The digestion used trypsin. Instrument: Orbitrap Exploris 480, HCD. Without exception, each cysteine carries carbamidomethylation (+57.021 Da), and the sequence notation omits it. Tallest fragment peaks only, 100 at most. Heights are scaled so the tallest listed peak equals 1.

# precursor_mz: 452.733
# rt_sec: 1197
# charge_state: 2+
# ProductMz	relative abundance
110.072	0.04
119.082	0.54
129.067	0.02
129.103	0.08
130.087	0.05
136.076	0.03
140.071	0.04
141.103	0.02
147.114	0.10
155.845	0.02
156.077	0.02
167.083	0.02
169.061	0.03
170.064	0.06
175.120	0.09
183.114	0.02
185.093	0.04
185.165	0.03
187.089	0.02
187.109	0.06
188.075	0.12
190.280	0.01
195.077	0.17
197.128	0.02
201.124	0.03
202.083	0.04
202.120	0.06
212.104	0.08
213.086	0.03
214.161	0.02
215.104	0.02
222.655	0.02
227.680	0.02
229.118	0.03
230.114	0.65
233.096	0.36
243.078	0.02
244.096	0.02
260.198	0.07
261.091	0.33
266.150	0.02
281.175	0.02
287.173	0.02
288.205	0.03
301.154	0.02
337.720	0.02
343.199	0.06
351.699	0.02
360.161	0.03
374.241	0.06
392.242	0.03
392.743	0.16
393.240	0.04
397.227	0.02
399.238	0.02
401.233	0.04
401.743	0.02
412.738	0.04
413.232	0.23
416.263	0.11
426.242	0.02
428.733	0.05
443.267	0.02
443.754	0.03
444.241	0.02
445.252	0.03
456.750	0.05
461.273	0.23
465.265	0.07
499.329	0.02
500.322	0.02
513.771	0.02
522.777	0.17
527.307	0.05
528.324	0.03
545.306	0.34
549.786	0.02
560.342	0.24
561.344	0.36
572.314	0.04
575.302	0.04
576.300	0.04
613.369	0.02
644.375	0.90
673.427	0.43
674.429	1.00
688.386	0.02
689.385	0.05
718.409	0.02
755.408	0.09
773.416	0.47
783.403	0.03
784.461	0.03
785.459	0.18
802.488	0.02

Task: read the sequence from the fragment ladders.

Given a precursor m/z of 452.733 and a charge of 2+, the neutral mass equals 903.451 Da.

The y ladder begins at 19.018 (water plus a proton) and is read from the C-terminus:
y1 175.120: +156.102 = R
y2 288.205: +113.085 = L/I
y3 416.263: +128.058 = Q
y4 545.306: +129.043 = E
y5 644.375: +99.069 = V
y6 773.416: +129.041 = E
Gap from the last y ion to MH+: 131.04 = M

b series, reading in from the N-terminus, initial value a proton (1.007):
b2 261.091: +260.084 = a gap, perhaps E + M
b3 360.161: +99.070 = V

Spectrum assigned to MEVEQLR (calc. 903.448 Da). Telling L from I takes more than these masses.

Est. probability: 0.99
Fragment assignments: 175.120 [y1], 288.205 [y2], 416.263 [y3], 545.306 [y4], 644.375 [y5], 773.416 [y6], 261.091 [b2], 360.161 [b3], 399.238 [y3-NH3], 755.408 [y6-H2O], 243.078 [b2-H2O], 233.096 [a2]
Probably co-isolated: TQLVSNLK, 2+, precursor 451.77. Ions: 147.114 [y1], 230.114 [b2], 260.198 [y2], 343.199 [b3], 374.241 [y3], 461.273 [y4], 560.342 [y5], 673.427 [y6]